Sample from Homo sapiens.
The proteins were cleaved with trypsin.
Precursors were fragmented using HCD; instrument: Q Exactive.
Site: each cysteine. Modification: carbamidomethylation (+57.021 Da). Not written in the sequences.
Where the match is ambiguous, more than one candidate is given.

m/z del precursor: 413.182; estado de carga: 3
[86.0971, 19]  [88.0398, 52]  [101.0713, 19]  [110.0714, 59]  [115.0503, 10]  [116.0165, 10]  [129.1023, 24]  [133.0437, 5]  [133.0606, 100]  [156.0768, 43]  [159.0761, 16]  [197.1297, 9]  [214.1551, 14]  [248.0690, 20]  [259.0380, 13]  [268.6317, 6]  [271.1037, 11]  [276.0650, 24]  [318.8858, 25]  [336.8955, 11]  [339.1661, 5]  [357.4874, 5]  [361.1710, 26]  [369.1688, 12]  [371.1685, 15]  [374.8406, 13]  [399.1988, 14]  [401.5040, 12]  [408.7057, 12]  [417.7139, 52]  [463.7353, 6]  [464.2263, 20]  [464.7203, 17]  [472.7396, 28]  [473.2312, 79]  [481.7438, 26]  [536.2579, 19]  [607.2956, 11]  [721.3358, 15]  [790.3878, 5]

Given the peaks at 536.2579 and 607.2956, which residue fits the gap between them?
Observed 71.0377, residue mass 71.0371, matched to alanine (A).

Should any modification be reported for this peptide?
Nope.

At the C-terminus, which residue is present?
Histidine, symbol H.

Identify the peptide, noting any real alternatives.
#1 DCQLNAHKDH [99%]

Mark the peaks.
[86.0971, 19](L/I immonium)  [88.0398, 52](a1)  [101.0713, 19](Q immonium)  [110.0714, 59](H immonium)  [115.0503, 10](n/a)  [116.0165, 10](n/a)  [129.1023, 24](n/a)  [133.0437, 5](C(cam) immonium)  [133.0606, 100](n/a)  [156.0768, 43](y1)  [159.0761, 16](n/a)  [197.1297, 9](n/a)  [214.1551, 14](n/a)  [248.0690, 20](a2)  [259.0380, 13](n/a)  [268.6317, 6](y4(2+))  [271.1037, 11](y2)  [276.0650, 24](b2)  [318.8858, 25](n/a)  [336.8955, 11](n/a)  [339.1661, 5](n/a)  [357.4874, 5](n/a)  [361.1710, 26](y6(2+))  [369.1688, 12](n/a)  [371.1685, 15](n/a)  [374.8406, 13](y9(3+))  [399.1988, 14](y3)  [401.5040, 12](n/a)  [408.7057, 12](y7-18(2+))  [417.7139, 52](y7(2+))  [463.7353, 6](n/a)  [464.2263, 20](n/a)  [464.7203, 17](n/a)  [472.7396, 28](y8-18(2+))  [473.2312, 79](y8-17(2+))  [481.7438, 26](y8(2+))  [536.2579, 19](y4)  [607.2956, 11](y5)  [721.3358, 15](y6)  [790.3878, 5](n/a)